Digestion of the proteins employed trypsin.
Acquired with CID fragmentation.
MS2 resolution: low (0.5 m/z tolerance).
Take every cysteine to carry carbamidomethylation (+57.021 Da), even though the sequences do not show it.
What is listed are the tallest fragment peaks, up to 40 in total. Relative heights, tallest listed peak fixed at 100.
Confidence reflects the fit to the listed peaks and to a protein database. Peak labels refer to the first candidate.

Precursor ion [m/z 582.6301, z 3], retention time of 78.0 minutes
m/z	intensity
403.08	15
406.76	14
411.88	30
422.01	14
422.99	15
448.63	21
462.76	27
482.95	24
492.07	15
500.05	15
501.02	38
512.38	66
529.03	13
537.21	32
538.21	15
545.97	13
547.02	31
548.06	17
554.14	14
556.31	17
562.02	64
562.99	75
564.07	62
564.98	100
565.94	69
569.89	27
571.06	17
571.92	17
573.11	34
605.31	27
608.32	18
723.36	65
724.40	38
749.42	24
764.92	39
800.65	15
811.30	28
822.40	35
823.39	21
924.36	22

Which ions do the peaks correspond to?
537.21 y5
608.32 y6
723.36 y7
822.40 y8
411.88 y8²⁺
749.42 y14²⁺
554.14 b5
811.30 b7
924.36 b8
462.76 b8²⁺
512.38 b9²⁺
569.89 b10²⁺
605.31 b11²⁺
764.92 b14²⁺
538.21 y5 iso1
724.40 y7 iso1
823.39 y8 iso1

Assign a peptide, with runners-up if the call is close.
- FTSAFQEIVDAYGVAK (prob. 99%)